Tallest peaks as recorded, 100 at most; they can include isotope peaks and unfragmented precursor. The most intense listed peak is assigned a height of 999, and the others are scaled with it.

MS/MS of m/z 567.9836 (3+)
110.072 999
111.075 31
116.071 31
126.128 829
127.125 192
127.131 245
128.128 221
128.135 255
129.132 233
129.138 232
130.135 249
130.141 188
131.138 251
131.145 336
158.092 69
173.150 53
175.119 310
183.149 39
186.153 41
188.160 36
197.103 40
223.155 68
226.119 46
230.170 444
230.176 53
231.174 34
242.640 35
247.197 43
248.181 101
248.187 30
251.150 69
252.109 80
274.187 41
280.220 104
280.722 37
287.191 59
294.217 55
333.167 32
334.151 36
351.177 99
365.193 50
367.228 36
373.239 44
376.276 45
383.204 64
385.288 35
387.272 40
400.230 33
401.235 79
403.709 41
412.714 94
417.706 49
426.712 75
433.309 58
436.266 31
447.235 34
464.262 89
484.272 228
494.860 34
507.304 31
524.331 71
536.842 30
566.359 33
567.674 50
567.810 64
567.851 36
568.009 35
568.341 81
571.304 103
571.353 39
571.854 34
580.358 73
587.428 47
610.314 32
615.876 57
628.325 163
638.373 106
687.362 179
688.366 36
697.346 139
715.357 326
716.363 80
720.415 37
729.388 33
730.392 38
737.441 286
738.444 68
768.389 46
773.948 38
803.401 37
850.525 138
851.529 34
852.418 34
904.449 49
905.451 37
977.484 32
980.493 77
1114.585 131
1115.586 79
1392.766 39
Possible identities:
1. (tmt)-GNT(-h2o)SGSHIVNHLVR (prob. 0.80)
2. (tmt)-GNTS(-h2o)GSHIVNHLVR (prob. 0.10)
Protein: Regulator of nonsense transcripts 1 (UPF1, Q92900) | Observed mass: 1700.929 Da
Fragment matches (best match):
ion	m/z
imm. H	110.072
imm. H 13C	111.075
reporter ion	126.128
reporter ion	127.125
reporter ion	127.131
reporter ion	128.128
reporter ion	128.135
reporter ion	129.132
reporter ion	129.138
reporter ion	130.135
reporter ion	130.141
reporter ion	131.138
reporter ion	131.145
y1-NH3	158.092
y1	175.119
internal-HI-CO	223.155
cleaved tag	230.170
cleaved tag 13C	231.174
internal-HI	251.150
internal-NH	252.109
y2	274.187
b1	287.191
internal-VNH	351.177
internal-NHL	365.193
a2	373.239
y3	387.272
b2	401.235
b7-H2O^2	417.706
b7^2	426.712
internal-HIVN	464.262
b3	484.272
y4-NH3	507.304
y4	524.331
b4	571.304
b5-H2O	610.314
b5	628.325
y5	638.373
a6	687.362
a6 13C	688.366
b6-H2O	697.346
b6	715.357
b6 13C	716.363
y6-NH3	720.415
y6	737.441
y6 13C	738.444
y7	850.525
y7 13C	851.529
b7	852.418

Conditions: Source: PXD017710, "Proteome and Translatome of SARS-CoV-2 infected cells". The sample originates from Homo sapiens. Recorded for this sample: run type: fraction series; material: cells; fraction: 8. The peptides result from digestion with trypsin. Instrument: Q Exactive HF; fragmentation: HCD.